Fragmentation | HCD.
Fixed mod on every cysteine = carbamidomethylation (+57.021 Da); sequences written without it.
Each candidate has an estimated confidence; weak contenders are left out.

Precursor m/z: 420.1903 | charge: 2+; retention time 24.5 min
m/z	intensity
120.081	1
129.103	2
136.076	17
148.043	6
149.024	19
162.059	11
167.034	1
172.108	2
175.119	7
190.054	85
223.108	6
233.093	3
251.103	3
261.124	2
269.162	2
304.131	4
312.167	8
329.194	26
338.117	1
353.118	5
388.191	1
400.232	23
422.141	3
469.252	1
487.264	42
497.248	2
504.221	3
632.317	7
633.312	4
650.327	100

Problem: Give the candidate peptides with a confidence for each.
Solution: [Acetyl]-M[Oxidation]YSAPGR (99%)

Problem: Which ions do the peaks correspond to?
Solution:
y1	175.119
y3	329.194
y4	400.232
y5	487.264
y6	650.327
b1	190.054
b2	353.118
y3-NH3	312.167
y5-H2O	469.252
y6-H2O	632.317
b3-H2O	422.141
a1	162.059
precursor-CH4SO++	388.191
internal-YS-CO	223.108
internal-YS-H2O	233.093
internal-YS	251.103
immonium Y	136.076